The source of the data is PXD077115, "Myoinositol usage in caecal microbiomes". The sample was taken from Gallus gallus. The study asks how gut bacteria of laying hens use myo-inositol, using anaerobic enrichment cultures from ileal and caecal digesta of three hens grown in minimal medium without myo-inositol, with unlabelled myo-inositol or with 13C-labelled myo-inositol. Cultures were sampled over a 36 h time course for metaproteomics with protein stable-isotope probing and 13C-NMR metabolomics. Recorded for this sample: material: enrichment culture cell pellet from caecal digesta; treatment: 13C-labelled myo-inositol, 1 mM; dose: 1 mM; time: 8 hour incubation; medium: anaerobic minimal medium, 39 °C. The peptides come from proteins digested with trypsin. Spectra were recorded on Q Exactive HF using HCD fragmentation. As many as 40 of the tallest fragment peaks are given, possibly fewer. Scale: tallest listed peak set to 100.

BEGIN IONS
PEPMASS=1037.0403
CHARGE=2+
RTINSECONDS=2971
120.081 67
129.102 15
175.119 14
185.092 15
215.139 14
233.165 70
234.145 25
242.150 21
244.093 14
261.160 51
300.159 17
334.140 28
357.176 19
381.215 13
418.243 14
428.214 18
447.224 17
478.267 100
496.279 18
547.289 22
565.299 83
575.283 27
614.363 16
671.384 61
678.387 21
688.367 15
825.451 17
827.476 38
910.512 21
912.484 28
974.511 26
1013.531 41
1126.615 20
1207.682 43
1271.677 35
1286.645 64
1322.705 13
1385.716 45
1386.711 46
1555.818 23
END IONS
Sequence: LFADAGLVC(cam)ITSFISPFSK 99%
Formula: C97H149N21O27S
Calculated monoisotopic mass: 2072.0652 Da
Error: +0.4 ppm
Intensity explained: 73%
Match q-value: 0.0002
Measured neutral mass: 2072.066 Da
Peak labels:
478.267  y4
565.299  y5
233.165  a2
120.081  imm F
1286.645  y11
261.160  b2
1386.711  y12 isotope
1385.716  y12
1013.531  y9
334.140  internal FAD
912.484  y8
575.283  b6
234.145  y2
1555.818  y14
547.289  y5-H2O
678.387  y6
242.150  internal AGL
1126.615  y10
357.176  internal DAGL
825.451  y7
447.224  b4
688.367  b7
129.102  y1-H2O
185.092  internal SP
244.093  internal DAG
215.139  internal IT
381.215  y3